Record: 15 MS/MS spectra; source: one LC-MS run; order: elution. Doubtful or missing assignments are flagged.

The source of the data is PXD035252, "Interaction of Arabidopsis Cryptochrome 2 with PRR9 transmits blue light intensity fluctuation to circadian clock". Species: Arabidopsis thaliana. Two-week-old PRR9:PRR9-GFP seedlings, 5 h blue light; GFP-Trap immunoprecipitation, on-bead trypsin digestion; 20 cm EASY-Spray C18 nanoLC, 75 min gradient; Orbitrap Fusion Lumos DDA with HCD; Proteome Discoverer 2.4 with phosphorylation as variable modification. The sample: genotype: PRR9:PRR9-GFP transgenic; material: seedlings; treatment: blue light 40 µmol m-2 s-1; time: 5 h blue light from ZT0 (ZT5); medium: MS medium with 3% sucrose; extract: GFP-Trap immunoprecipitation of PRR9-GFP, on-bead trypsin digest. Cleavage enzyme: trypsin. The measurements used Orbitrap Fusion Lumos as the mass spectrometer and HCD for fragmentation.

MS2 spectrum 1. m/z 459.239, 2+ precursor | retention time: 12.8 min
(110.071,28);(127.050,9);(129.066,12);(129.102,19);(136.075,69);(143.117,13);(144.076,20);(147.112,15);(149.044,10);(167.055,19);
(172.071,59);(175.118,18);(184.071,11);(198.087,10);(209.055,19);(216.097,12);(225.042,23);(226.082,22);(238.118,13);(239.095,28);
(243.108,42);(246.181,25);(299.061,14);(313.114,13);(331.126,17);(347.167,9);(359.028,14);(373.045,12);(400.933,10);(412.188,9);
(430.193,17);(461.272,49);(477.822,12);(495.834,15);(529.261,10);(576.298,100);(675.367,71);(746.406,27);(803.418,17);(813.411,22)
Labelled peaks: 147.112 = y1 +K, 246.181 = y2 +V, 461.272 = y4 +SQ, 576.298 = y5 +D, 675.367 = y6 +V, 746.406 = y7 +A, 803.418 = y8 +G, 172.071 = b2 +NG, 243.108 = b3 +A, 129.102 = y1-H2O, 226.082 = b3-NH3, 144.076 = a2, 129.066 = internal GA, 198.087 = internal SQ-H2O, 216.097 = internal SQ, 313.114 = internal DSQ-H2O, 331.126 = internal DSQ, 430.193 = internal VDSQ
Assignment: NGAVDSQVK
How sure: very high, 99%
Not ruled out: none

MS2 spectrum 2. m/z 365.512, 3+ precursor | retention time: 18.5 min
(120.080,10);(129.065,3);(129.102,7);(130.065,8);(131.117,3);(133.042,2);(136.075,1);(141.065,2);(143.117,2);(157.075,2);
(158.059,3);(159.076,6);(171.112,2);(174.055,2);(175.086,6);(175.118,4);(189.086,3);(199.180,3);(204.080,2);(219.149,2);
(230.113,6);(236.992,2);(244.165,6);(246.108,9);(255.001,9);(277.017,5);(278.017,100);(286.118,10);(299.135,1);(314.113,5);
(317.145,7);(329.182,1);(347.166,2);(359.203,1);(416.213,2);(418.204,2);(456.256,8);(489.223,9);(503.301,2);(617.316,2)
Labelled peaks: 175.118 = y1 +R, 489.223 = y4 +PC(cam)G, 617.316 = y5 +K, 219.149 = a2, 120.080 = immonium F, 133.042 = immonium C(cam)
Assignment: FVC(cam)AKPC(cam)GR
How sure: high, 90%
Not ruled out: none

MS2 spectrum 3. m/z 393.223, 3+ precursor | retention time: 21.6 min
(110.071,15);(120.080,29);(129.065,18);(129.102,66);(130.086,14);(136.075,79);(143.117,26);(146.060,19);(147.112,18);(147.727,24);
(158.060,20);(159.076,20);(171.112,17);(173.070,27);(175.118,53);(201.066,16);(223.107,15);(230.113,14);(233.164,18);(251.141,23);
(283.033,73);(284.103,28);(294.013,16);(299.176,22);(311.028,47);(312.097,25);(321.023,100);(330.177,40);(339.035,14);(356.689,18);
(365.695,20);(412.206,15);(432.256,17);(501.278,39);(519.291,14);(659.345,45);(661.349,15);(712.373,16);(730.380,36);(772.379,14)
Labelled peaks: 147.112 = y1 +K, 661.349 = y6, 129.102 = y1-H2O, 130.086 = y1-NH3, 772.379 = y7-NH3, 120.080 = immonium F
Assignment: KFLQDGDKVK
How sure: low, 60%
Not ruled out: none

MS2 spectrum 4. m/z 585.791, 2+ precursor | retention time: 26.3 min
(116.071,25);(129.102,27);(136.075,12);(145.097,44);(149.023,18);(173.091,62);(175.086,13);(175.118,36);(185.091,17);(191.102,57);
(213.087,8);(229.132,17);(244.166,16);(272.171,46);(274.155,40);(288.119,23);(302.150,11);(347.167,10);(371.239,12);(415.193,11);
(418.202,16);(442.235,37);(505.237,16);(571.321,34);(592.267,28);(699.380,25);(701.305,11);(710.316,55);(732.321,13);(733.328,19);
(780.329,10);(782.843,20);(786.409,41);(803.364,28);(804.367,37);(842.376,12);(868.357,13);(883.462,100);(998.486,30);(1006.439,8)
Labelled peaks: 175.118 = y1 +R, 272.171 = y2 +P, 371.239 = y3 +V, 571.321 = y5 +EA, 699.380 = y6 +Q, 786.409 = y7 +S, 883.462 = y8 +P, 442.235 = y8++, 998.486 = y9 +D, 173.091 = b2 +TA, 288.119 = b3 +D, 145.097 = a2, 185.091 = internal PS, 213.087 = internal DP
Assignment: TADPSQEAVPR
How sure: very high, 99%
Not ruled out: none

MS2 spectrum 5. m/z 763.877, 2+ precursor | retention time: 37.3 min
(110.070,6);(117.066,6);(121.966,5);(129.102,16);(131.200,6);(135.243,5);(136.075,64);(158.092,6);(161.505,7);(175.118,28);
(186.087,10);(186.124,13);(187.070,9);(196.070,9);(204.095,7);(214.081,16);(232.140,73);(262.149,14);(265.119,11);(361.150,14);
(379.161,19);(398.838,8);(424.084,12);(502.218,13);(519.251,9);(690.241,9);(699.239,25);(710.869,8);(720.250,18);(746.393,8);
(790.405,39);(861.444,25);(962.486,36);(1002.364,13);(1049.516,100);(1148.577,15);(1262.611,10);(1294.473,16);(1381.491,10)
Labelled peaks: 175.118 = y1 +R, 262.149 = y2 +S, 519.251 = y4 +QE, 790.405 = y7 +GTI, 861.444 = y8 +A, 962.486 = y9 +T, 1049.516 = y10 +S, 1148.577 = y11 +V, 1262.611 = y12 +N, 265.119 = b2 +YT, 379.161 = b3 +N, 158.092 = y1-NH3, 502.218 = y4-NH3, 361.150 = b3-H2O, 136.075 = immonium Y
Assignment: YTNVSTAGTIQESR
How sure: very high, 99%
Not ruled out: none

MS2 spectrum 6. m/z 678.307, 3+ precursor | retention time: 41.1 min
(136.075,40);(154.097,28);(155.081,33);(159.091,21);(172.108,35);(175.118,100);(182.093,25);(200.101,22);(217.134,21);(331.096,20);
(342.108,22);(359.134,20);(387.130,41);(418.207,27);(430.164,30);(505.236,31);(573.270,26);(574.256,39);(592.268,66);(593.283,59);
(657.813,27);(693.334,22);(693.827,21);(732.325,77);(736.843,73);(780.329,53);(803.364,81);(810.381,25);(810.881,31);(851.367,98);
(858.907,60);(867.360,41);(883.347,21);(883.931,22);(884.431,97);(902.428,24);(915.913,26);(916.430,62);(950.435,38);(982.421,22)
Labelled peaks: 175.118 = y1 +R, 593.283 = y12++, 657.813 = y13++ +E, 693.334 = y14++ +A, 736.843 = y15++ +S, 810.381 = y16++ +F, 858.907 = y17++ +P, 915.913 = y18++ +N, 810.881 = y16++ isotope
Assignment: SDNPFSAENGGAEAGNSRPR
How sure: high, 90%
Not ruled out: none

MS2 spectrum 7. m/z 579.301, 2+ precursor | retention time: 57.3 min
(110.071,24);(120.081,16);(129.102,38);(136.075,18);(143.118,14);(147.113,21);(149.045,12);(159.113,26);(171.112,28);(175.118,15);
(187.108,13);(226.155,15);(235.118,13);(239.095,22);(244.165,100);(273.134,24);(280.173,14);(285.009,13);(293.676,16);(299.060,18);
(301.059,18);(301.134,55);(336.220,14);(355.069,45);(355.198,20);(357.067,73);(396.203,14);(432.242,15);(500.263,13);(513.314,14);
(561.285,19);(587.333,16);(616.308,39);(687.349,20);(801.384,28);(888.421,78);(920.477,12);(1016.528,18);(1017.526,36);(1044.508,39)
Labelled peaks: 147.113 = y1 +K, 244.165 = y2 +P, 616.308 = y5 +GWE, 687.349 = y6 +A, 801.384 = y7 +N, 888.421 = y8 +S, 1044.508 = y10 +GV, 171.112 = b2 +LG, 129.102 = y1-H2O, 226.155 = y2-H2O, 355.198 = y3-H2O, 143.118 = a2
Assignment: LGVSNAGWEPK
How sure: very high, 99%
Not ruled out: none

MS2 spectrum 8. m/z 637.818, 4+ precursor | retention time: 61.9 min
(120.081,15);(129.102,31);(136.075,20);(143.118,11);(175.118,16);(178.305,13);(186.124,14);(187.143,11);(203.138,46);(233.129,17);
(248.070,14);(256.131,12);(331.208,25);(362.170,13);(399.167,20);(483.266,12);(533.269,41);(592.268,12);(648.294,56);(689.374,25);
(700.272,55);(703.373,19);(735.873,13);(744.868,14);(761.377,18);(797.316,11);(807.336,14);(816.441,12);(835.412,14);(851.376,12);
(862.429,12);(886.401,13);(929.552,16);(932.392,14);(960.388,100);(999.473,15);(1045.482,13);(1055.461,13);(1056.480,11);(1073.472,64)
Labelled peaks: 175.118 = y1 +R, 331.208 = y3 +VG, 533.269 = y5 +SD, 648.294 = y6 +D, 761.377 = y7 +L, 862.429 = y8 +T, 186.124 = b2 +GK, 999.473 = b10, 744.868 = b14++, 835.412 = b16-NH3++, 362.170 = internal PYT, 136.075 = immonium Y
Assignment: GKDGQGEDVIKPYTPTTLDSDVGR
How sure: high, 90%
Not ruled out: none

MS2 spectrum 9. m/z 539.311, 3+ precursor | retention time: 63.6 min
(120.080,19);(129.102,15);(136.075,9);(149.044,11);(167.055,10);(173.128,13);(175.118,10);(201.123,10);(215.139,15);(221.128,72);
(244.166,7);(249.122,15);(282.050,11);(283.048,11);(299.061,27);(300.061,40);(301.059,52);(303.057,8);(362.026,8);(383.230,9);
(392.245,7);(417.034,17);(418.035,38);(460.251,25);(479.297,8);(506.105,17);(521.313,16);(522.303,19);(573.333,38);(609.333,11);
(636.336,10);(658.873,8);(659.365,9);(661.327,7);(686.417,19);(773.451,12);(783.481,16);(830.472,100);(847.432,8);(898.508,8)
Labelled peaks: 175.118 = y1 +R, 783.481 = y7, 392.245 = y7++, 898.508 = y8 +D, 609.333 = y11++ +GYV, 658.873 = y12++ +V, 201.123 = b2 +VT, 173.128 = a2, 136.075 = immonium Y
Assignment: VTVVGYVDPNKVVAR
How sure: high, 90%
Not ruled out: none
Probable co-eluting peptide: TFGSIITSPR/2 at m/z 539.80, with 249.122 = b2, 460.251 = y4, 573.333 = y5, 686.417 = y6, 773.451 = y7, 830.472 = y8

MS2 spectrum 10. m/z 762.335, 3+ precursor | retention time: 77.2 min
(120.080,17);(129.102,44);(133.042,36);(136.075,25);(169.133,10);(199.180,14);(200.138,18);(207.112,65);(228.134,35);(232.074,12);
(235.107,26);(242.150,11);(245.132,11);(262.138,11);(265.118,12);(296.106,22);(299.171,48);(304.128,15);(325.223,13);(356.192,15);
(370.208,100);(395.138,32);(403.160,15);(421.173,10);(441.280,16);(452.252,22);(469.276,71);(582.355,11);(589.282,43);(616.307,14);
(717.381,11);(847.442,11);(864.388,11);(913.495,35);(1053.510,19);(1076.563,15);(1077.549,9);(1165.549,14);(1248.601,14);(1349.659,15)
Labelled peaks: 262.138 = y2 +DK, 589.282 = y5 +PTE, 717.381 = y6 +K, 913.495 = y8 +PV, 1076.563 = y9 +Y, 1248.601 = y11 +GD, 1349.659 = y12 +T, 864.388 = y15++ +AC(cam)F, 235.107 = b2 +SF, 395.138 = b3 +C(cam), 129.102 = y1-H2O, 207.112 = a2, 325.223 = internal PVK, 421.173 = internal FTGD, 120.080 = immonium F, 133.042 = immonium C(cam), 136.075 = immonium Y
Assignment: SFC(cam)YAC(cam)FTGDYPVKPTEDK
How sure: very high, 99%
Not ruled out: none

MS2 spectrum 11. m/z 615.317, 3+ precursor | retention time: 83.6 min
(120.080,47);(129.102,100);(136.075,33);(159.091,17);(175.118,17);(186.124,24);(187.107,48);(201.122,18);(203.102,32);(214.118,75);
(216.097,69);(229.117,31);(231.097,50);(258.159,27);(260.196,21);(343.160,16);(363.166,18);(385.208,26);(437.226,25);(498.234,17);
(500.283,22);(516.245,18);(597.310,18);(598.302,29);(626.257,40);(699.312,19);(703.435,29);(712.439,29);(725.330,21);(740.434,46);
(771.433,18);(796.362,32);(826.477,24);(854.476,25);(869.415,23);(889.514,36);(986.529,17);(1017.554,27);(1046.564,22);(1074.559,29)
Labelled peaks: 175.118 = y1 +R, 258.159 = a2, 120.080 = immonium F, 159.091 = immonium W
Assignment: WVSAINTTFDHIGGGLR
How sure: low, 60%
Not ruled out: none

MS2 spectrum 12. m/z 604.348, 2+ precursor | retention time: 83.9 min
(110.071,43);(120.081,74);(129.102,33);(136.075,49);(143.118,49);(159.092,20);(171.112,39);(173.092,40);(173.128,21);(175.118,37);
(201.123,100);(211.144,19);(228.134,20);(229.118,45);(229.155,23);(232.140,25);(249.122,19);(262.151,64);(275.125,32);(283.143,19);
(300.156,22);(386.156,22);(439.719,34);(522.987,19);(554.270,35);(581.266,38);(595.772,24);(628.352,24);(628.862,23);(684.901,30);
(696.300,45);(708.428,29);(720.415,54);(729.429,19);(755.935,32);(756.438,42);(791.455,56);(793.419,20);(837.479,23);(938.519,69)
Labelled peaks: 708.428 = y6, 837.479 = y7 +E, 938.519 = y8 +T, 171.112 = b2 +GL, 129.102 = y1-H2O, 143.118 = a2, 120.081 = immonium F
Assignment: GLVTESIFLTK
How sure: high, 90%
Not ruled out: none

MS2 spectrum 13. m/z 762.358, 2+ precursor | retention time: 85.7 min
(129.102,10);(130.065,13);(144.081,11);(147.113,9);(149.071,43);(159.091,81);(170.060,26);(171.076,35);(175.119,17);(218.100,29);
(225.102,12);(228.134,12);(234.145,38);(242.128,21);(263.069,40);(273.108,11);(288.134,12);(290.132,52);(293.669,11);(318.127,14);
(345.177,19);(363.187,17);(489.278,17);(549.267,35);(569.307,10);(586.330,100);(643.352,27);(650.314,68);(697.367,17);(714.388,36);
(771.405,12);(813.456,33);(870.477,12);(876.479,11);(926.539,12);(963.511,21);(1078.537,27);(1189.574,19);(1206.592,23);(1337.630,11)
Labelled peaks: 147.113 = y1 +K, 234.145 = y2 +S, 363.187 = y3 +E, 549.267 = y4 +W, 650.314 = y5 +T, 876.479 = y7 +LI, 963.511 = y8 +S, 1078.537 = y9 +D, 1206.592 = y10 +Q, 1337.630 = y11 +M, 318.127 = b2 +WM, 129.102 = y1-H2O, 345.177 = y3-H2O, 1189.574 = y10-NH3, 290.132 = a2, 288.134 = internal TW, 159.091 = immonium W
Assignment: WMQDSLITWESK
How sure: high, 90%
Not ruled out: none

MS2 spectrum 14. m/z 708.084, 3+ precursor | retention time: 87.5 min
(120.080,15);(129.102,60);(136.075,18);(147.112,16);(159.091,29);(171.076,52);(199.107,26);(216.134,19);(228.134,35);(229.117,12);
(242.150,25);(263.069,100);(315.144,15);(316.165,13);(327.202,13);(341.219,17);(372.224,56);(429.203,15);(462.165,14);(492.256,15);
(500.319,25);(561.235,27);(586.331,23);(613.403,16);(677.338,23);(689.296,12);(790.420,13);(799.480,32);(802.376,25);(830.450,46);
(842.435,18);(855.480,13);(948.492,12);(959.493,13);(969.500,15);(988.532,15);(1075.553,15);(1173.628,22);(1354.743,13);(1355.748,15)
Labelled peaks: 147.112 = y1 +K, 372.224 = y4 +PGA, 500.319 = y5 +K, 613.403 = y6 +I, 799.480 = y7 +W, 1354.743 = y13, 216.134 = b2 +SK, 129.102 = y1-H2O, 242.150 = y5-NH3++, 199.107 = b2-NH3, 228.134 = internal LGG, 327.202 = internal LAAA, 341.219 = internal ILGG, 159.091 = immonium W, 1355.748 = y13 isotope
Assignment: SKLAAAILGGVDNIWIKPGAK
How sure: high, 90%
Not ruled out: none

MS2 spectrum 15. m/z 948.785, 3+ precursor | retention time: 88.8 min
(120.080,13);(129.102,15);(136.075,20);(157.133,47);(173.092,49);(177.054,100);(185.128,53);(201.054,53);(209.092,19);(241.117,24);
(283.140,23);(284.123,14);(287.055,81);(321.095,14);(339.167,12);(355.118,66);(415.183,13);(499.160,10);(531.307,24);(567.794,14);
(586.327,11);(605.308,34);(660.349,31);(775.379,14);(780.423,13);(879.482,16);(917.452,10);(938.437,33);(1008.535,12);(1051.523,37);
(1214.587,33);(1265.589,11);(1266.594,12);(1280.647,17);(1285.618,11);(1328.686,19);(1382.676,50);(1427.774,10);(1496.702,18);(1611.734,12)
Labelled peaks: 531.307 = y4, 660.349 = y5 +E, 775.379 = y6 +D, 938.437 = y7 +Y, 1051.523 = y8 +L, 1214.587 = y9 +Y, 1285.618 = y10 +A, 1382.676 = y11 +P, 1496.702 = y12 +N, 1611.734 = y13 +D, 185.128 = b2 +AL, 129.102 = y1-H2O, 157.133 = a2, 283.140 = internal NPA, 415.183 = internal LGED, 120.080 = immonium F, 136.075 = immonium Y
Assignment: ALLGEDSLASEFDNPAYLYDEPMRK
How sure: high, 90%
Not ruled out: none